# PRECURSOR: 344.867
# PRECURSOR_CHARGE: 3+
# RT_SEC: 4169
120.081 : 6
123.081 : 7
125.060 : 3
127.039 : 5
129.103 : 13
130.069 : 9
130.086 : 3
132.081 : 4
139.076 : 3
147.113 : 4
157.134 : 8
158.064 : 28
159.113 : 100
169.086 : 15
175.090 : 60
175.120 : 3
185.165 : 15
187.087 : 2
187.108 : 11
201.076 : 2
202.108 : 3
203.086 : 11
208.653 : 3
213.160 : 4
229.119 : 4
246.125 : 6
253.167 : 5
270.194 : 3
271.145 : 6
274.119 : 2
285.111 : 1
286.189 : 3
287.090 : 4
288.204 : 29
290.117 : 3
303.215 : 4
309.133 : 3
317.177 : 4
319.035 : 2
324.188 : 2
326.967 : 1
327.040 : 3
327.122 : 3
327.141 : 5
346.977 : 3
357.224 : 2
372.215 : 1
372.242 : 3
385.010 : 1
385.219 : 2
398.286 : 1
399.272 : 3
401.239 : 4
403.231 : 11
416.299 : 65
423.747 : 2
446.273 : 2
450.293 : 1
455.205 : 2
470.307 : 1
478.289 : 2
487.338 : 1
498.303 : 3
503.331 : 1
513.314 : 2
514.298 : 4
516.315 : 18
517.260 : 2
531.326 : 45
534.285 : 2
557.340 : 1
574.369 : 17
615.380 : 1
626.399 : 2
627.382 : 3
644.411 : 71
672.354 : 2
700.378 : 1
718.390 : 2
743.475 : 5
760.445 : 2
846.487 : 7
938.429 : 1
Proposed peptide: SVCVLDLRK - 0.99
Modifications: none | Calculated monoisotopic mass: 1031.5798 Da | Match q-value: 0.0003 | Precursor neutral mass: 1031.579 Da | Order not shown by the fragments: S1-V2
Assigned peaks: 129.103 is y1-H2O | 130.086 is y1-NH3 | 147.113 is y1 | 159.113 is a2 | 175.090 is internal-VC-CO | 185.165 is internal-VL-CO | 187.108 is b2 | 203.086 is internal-VC | 208.653 is y3 2+ | 213.160 is internal-VL | 229.119 is internal-LD | 270.194 is internal-LR | 286.189 is y2-NH3 | 290.117 is b3 | 303.215 is y2 | 372.242 is y6 2+ | 385.219 is internal-DLR | 398.286 is y3-H2O | 399.272 is y3-NH3 | 416.299 is y3 | 423.747 is y7 2+ | 498.303 is internal-LDLR | 513.314 is y4-H2O | 514.298 is y4-NH3 | 531.326 is y4 | 626.399 is y5-H2O | 627.382 is y5-NH3 | 644.411 is y5 | 743.475 is y6 | 846.487 is y7

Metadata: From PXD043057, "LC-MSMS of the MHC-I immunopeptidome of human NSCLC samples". The sample originates from Homo sapiens. Sample conditions: material: lung tumor tissue; clinical group: non-small cell lung carcinoma; extract: MHC class I immunoprecipitation (W6/32), eluted peptides. These are peptides measured without any protease digest. Data acquired on orbitrap.